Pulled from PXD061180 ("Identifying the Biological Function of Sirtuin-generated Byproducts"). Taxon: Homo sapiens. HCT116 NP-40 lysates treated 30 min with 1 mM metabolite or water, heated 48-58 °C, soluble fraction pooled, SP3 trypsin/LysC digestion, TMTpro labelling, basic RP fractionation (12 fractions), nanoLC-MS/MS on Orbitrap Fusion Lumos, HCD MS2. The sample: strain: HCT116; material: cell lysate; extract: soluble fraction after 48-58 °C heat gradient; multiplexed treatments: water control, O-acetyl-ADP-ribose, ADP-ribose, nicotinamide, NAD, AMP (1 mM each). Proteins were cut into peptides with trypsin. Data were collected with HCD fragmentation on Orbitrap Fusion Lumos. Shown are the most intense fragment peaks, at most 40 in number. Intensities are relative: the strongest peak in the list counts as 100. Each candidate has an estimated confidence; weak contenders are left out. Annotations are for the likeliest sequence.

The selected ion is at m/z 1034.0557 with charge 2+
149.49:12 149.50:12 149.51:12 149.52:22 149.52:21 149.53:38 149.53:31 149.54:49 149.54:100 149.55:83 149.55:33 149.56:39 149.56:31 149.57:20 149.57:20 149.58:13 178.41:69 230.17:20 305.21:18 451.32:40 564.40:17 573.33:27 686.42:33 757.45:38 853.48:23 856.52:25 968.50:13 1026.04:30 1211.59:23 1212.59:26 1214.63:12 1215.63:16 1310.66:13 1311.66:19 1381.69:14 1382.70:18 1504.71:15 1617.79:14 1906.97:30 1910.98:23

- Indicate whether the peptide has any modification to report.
  Yes. Present: a TMTpro tag on the N-terminus, carbamidomethylation on C10 and a TMTpro tag on K13.

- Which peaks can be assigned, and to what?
  305.21 tag ion
451.32 y(1)
564.40 y(2)
573.33 b(3)
686.42 b(4)
757.45 b(5)
853.48 y(4)
856.52 b(6)
968.50 y(5)
1211.59 y(7)
1212.59 y(7) isotope
1214.63 b(9)
1215.63 b(9) isotope
1310.66 y(8)
1311.66 y(8) isotope
1381.69 y(9)
1382.70 y(9) isotope

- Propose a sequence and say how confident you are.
  [TMTpro]-PGNLAVNEDC[Carbamidomethyl]ELK[TMTpro] (confident)